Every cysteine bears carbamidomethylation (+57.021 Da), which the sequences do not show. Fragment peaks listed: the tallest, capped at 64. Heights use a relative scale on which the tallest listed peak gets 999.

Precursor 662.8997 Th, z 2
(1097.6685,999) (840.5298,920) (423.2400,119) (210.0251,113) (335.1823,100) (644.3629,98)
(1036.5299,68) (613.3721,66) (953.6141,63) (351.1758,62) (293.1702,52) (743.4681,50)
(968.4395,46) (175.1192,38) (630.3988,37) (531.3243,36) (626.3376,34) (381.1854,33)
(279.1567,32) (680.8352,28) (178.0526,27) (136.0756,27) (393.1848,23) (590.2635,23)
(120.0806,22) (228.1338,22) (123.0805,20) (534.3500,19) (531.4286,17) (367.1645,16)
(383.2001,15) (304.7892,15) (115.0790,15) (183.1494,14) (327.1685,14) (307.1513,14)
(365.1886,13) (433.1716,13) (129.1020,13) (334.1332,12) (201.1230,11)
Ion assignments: 175.1192 y1; 201.1230 int SL; 228.1338 b2; 531.3243 y5; 613.3721 y12 2+; 630.3988 y6; 840.5298 y8; 953.6141 y9; 1097.6685 y11
Putative IDs:
1) VQGSLPIVGLVSR [very high]
Elemental formula: C59H105N17O17
Mass error: -2.0 ppm
Intensity explained: 65%
Order not shown by the fragments: G3-S4, P6-I7, G9-S12

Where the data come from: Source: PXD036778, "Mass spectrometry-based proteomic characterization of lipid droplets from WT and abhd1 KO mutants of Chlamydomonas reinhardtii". The sample comes from Chlamydomonas reinhardtii. Enzymatic digestion was performed using trypsin. Instrument of acquisition: Q Exactive HF.